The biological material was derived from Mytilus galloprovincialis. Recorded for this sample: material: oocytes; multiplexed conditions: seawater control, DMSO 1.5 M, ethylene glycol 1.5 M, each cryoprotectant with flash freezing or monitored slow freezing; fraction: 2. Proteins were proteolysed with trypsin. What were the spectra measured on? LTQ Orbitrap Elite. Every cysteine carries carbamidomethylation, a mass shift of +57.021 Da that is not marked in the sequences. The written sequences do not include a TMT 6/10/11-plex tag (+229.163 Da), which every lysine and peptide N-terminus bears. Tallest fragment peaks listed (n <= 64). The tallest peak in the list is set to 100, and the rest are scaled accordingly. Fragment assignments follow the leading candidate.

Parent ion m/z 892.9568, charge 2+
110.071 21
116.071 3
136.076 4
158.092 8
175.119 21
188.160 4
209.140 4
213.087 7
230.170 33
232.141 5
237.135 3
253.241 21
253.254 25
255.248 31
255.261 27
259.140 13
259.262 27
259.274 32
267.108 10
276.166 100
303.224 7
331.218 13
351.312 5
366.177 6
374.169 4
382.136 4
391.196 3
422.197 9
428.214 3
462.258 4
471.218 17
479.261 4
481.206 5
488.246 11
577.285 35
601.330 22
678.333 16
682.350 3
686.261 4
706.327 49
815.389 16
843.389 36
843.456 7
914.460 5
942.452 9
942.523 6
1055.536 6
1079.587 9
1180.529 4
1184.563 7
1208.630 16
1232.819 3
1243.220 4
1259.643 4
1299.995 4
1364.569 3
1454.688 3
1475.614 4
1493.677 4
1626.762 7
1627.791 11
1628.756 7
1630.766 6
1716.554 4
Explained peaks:
mz,ion
175.119,y1 +R
276.166,y2 +T
391.196,y3 +D
488.246,y4 +P
601.330,y5 +L
843.456,y7 +IE
942.523,y8 +V
1079.587,y9 +H
1208.630,y10 +E
1454.688,y12 +MD
331.218,b1 +T
462.258,b2 +M
577.285,b3 +D
706.327,b4 +E
843.389,b5 +H
942.452,b6 +V
1055.536,b7 +I
158.092,y1-NH3
259.140,y2-NH3
374.169,y3-NH3
471.218,y4-NH3
303.224,a1
678.333,a4
815.389,a5
914.460,a6
209.140,int. HV-CO
213.087,int. PD
237.135,int. HV
267.108,int. EH
366.177,int. EHV
382.136,int. DEH
479.261,int. EHVI
481.206,int. DEHV
110.071,Imm-H
230.170,tag ion
Possible sequences:
  TMDEHVIELPDTR (99%)
Modified residues: only the fixed ones; Error: +0.7 ppm; Matched intensity: 66%; Bond coverage: 12 of 12; Observed mass: 1783.899 Da; Residues the ladder does not order: none